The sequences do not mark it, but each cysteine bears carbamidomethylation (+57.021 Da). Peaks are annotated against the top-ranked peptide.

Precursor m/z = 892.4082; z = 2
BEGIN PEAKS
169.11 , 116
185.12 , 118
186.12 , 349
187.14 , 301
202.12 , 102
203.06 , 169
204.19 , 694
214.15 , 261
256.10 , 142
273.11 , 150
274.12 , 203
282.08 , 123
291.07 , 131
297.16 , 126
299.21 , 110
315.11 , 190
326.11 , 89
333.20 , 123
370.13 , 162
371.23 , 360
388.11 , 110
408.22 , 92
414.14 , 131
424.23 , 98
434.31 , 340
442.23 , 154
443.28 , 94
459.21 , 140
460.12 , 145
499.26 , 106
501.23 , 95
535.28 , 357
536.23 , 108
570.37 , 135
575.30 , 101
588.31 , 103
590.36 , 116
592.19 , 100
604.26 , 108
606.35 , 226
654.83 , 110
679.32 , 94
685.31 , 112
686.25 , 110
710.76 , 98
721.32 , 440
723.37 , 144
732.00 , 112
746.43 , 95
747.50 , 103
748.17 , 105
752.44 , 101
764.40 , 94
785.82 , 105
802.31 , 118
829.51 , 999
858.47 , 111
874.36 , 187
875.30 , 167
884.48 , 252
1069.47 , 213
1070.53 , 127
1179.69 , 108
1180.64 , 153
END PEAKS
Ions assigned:
204.19 y2+
333.20 y3+
434.31 y4+
535.28 y5+
606.35 y6+
721.32 y7+
884.48 y8+
1069.47 y10+
186.12 b2+
273.11 b3+
388.11 b4+
459.21 b5+
588.31 y6-H2O+
169.11 b2-NH3+
256.10 b3-NH3+
370.13 b4-H2O+
371.23 b4-NH3+
442.23 b5-NH3+
536.23 y5+ 13C
1070.53 y10+ 13C
Peptide call: ANSDAQQGKYDATTEGK (confident)
Formula: C72H114N22O31
Precursor error: -0.1 ppm
Bonds covered: 12 of 16
From protein: Fructose-bisphosphate aldolase 1, chloroplastic (ALDCHL, Q42690)
Protein positions: 348-364
Precursor neutral mass: 1782.802 Da

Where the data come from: The sample under study is from Chlamydomonas reinhardtii. Recorded for this sample: material: cells; genotype: expressing Venus-3xFLAG-tagged chloroplast protein; treatment: anti-FLAG affinity purification; medium: TP medium, air bubbling, 150 umol photons m-2 s-1 light; extract: FLAG pull-down eluate, in-gel tryptic digest. Enzymatic digestion was performed using trypsin. MS/MS acquired on Orbitrap Fusion Lumos. Expect fragment mass errors of up to 0.5 m/z.